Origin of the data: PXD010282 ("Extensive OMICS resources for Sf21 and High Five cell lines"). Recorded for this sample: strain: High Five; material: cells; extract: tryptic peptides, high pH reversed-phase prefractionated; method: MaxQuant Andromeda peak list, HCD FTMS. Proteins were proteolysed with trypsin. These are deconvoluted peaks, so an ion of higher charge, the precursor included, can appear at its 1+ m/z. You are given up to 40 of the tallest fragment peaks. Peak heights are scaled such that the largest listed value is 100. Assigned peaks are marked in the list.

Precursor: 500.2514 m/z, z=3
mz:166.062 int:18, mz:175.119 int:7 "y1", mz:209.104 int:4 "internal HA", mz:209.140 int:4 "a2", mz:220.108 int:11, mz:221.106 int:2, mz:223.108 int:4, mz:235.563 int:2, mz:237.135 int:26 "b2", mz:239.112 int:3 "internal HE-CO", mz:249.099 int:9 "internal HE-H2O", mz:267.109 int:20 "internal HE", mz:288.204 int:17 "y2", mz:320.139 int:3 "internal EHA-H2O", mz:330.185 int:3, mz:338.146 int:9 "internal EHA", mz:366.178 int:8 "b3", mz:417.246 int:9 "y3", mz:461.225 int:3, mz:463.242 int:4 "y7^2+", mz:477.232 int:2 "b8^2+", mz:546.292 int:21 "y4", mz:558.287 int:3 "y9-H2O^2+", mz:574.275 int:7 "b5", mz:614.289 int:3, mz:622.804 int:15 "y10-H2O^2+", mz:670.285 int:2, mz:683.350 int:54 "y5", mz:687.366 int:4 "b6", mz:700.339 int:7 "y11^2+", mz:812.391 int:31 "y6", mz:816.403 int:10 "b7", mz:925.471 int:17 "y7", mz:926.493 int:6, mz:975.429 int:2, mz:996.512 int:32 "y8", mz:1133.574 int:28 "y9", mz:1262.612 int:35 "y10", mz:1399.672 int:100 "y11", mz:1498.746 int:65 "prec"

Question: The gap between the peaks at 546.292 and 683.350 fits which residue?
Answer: The separation is 137.058, consistent with histidine (H) at residue mass 137.059.

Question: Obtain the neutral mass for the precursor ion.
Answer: The calculation (m/z − 1.00728) × 3 returns 1497.732 Da.

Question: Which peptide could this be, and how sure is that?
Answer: VHEHAIEHEEIR
Confidence in the match: almost certain

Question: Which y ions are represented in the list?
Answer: y1, y2, y3, y4, y5, y6, y7, y8, y9, y10 and y11.

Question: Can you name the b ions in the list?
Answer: b2, b3, b5, b6, b7 and b8.